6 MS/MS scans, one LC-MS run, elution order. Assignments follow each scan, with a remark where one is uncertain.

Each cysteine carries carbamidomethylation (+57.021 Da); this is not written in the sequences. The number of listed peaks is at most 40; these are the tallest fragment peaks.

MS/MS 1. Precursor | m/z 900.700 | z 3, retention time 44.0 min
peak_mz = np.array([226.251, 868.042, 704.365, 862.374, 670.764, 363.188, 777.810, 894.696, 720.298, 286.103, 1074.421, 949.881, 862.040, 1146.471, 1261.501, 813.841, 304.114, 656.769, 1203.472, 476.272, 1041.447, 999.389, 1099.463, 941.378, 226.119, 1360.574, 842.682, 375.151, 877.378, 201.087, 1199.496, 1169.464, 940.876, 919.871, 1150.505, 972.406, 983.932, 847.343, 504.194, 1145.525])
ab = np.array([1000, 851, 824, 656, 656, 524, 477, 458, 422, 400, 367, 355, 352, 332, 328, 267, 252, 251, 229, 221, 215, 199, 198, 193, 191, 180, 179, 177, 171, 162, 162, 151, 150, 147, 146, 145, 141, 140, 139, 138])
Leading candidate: SSEAEDDKPDEHVDSSTS(ph)PMLSEK
How sure: 80%
Alternative assignments: SSEAEDDKPDEHVDSST(ph)SPMLSEK (10%); SSEAEDDKPDEHVDSS(ph)TSPMLSEK (5%)
Localization is not certain.
Neutral mass: 2699.078 Da
Matched peaks for the leading candidate: int(EA) (201.087), b3-H2O (286.103), b3 (304.114), y3 (363.188), b4 (375.151), y4 (476.272), b5 (504.194), b12++ (670.764), y6 (704.365), b13++ (720.298), b14++ (777.810), y14++ (813.841), y22+++ (842.682), precursor-H3PO4+++ (868.042), precursor-H2O+++ (894.696), y16++ (919.871), b9-H2O (941.378), b18-H3PO4++ (949.881), y8 (972.406), y17++ (983.932), y18++ (1041.447), b10 (1074.421), y10 (1146.471), b21++ (1169.464), b11 (1203.472), y11 (1261.501), y12 (1360.574)

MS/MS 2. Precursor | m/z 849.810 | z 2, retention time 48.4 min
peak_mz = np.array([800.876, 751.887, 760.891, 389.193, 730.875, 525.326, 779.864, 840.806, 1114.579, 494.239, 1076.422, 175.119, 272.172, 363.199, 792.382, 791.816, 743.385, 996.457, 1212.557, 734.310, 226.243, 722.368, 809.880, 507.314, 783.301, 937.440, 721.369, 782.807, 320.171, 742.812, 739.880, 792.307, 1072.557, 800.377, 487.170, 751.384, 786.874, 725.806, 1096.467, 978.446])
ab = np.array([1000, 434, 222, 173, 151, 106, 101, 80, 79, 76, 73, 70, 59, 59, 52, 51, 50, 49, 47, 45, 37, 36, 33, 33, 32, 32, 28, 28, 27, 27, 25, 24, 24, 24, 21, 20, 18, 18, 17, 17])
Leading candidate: QPS(ph)SS(ph)DSENIMSTR
How sure: 30%
Alternative assignments: QPSS(ph)S(ph)DSENIMSTR (30%); QPS(ph)S(ph)SDSENIMSTR (20%)
Localization is not certain.
Neutral mass: 1697.605 Da
Matched peaks for the leading candidate: y1 (175.119), y3 (363.199), y4 (494.239), y6 (721.369), precursor-H2O++ (840.806), y8 (937.440)

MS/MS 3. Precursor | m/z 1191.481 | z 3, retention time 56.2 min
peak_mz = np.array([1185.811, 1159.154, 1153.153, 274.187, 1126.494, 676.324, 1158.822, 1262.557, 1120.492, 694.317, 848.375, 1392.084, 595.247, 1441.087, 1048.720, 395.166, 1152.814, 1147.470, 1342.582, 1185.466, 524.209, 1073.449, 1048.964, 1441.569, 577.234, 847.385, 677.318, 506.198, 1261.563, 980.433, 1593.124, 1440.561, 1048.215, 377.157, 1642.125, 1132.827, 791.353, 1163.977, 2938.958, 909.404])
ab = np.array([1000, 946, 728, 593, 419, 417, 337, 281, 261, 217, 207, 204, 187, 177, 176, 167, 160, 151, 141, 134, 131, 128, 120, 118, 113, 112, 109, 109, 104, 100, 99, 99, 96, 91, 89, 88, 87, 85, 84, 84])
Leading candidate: EQHEAVSQATTTEHLS(ph)EAS(ph)DGEEVGNGETDVR
How sure: 30%
Alternative assignments: EQHEAVSQAT(ph)TTEHLS(ph)EASDGEEVGNGETDVR (10%); EQHEAVSQATT(ph)TEHLS(ph)EASDGEEVGNGETDVR (10%); EQHEAVSQATTT(ph)EHLS(ph)EASDGEEVGNGETDVR (10%)
Localization is not certain.
Neutral mass: 3571.421 Da
Matched peaks for the leading candidate: y2 (274.187), b3-H2O (377.157), b3 (395.166), b4-H2O (506.198), b4 (524.209), b5-H2O (577.234), b5 (595.247), y6 (676.324), b6 (694.317), y8 (847.385), b8 (909.404), b9 (980.433), precursor-H3PO4+++ (1158.822), precursor-H3PO4+++ M+1 (1159.154), precursor-H2O+++ (1185.466), precursor-NH3+++ (1185.811), y12 (1261.563)

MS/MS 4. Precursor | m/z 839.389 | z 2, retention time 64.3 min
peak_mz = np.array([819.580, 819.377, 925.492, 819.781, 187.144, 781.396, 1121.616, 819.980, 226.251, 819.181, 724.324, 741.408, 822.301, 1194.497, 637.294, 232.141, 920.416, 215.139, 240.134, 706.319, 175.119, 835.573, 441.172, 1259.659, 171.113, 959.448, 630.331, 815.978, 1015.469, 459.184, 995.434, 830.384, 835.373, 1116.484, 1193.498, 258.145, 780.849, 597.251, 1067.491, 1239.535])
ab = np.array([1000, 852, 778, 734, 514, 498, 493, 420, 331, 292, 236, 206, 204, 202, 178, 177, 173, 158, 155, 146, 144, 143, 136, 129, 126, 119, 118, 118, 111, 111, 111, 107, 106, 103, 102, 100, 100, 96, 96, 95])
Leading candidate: TGGSSS(ph)PVSPPPAMIGR
How sure: 50%
Alternative assignments: TGGSS(ph)SPVSPPPAMIGR (20%); TGGS(ph)SSPVSPPPAMIGR (15%)
Localization is not certain.
Neutral mass: 1676.763 Da
Matched peaks for the leading candidate: y1 (175.119), y2 (232.141), b6-H3PO4 (459.184), y7 (741.408), b9-H2O (822.301), precursor-H2O++ (830.384), y9 (925.492), y11 (1121.616)

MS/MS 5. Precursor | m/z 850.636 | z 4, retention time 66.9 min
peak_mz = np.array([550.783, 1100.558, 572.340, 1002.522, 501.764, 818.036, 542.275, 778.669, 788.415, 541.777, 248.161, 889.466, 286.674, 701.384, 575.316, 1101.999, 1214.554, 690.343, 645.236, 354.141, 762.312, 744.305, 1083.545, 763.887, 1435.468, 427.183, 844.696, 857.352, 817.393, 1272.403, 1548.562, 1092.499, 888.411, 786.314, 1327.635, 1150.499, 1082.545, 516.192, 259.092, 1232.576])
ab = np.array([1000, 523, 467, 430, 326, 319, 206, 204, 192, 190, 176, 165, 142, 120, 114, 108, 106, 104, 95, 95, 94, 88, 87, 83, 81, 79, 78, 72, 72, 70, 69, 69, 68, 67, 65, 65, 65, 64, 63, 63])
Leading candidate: ESSTEEVKPSASIATEEVS(ph)EEPNTSEPQVTK
How sure: 70%
Alternative assignments: ESSTEEVKPSASIAT(ph)EEVSEEPNTSEPQVTK (5%); ESSTEEVKPS(ph)ASIATEEVSEEPNTSEPQVTK (5%)
Localization is not certain.
Neutral mass: 3398.515 Da
Matched peaks for the leading candidate: y2 (248.161), int(EE) (259.092), y5++ (286.674), b5-H2O (516.192), y10-H2O++ (541.777), y10-NH3++ (542.275), y10++ (550.783), y5 (572.340), b6-H2O (645.236), y6 (701.384), b7-H2O (744.305), b7 (762.312), y7 (788.415), b17++ (888.411), y8 (889.466), y10-H2O (1082.545), y10-H2O M+1 (1083.545), y10 (1100.558), b21++ (1150.499), b12-H2O (1214.554), b12 (1232.576), b13-H2O (1327.635)

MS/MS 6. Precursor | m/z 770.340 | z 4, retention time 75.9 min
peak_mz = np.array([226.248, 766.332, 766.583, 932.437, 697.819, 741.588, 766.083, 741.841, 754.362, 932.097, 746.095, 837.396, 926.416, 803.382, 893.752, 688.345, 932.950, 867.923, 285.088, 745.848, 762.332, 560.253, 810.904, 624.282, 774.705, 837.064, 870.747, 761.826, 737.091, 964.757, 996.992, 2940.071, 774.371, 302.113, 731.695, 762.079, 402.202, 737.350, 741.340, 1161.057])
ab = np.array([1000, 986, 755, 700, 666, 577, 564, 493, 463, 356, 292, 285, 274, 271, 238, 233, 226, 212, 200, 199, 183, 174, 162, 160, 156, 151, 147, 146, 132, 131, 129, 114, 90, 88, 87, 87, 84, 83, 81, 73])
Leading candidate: WDS(ph)TTSEEAKENLIFQSGGDREEVDR
How sure: 40%
Alternative assignments: WDSTTS(ph)EEAKENLIFQSGGDREEVDR (30%); WDST(ph)TSEEAKENLIFQSGGDREEVDR (20%); WDSTT(ph)SEEAKENLIFQSGGDREEVDR (15%)
Localization is not certain.
Neutral mass: 3077.331 Da
Matched peaks for the leading candidate: b2 (302.113), y6++ (402.202), y10++ (560.253), y11++ (624.282), y18+++ (688.345), y12++ (697.819), precursor-H3PO4++++ (745.848), precursor-H3PO4++++ M+1 (746.095), y13++ (754.362), precursor-NH3++++ (766.083), precursor-NH3++++ M+1 (766.332), precursor-NH3++++ M+2 (766.583), y20+++ (774.371), y20+++ M+1 (774.705), y21+++ (803.382), y14++ (810.904), y22+++ (837.064), y22+++ M+1 (837.396), y15++ (867.923), y23+++ (870.747), y24+++ (926.416), y16++ (932.437), y25+++ (964.757), y20++ (1161.057)

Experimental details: The origin of the sample is Arabidopsis thaliana. Phosphopeptides enriched by HAMMOC (hydroxy acid-modified metal oxide chromatography); label-free quantification by data-dependent acquisition on a Q Exactive. Recorded for this sample: strain: Col-0; genotype: wild type; material: root; treatment: abscisic acid (ABA); dose: 50 µM; time: 0 min; extract: phosphopeptide enrichment (HAMMOC). Protease used: trypsin. Recorded with HCD fragmentation (instrument: Q Exactive).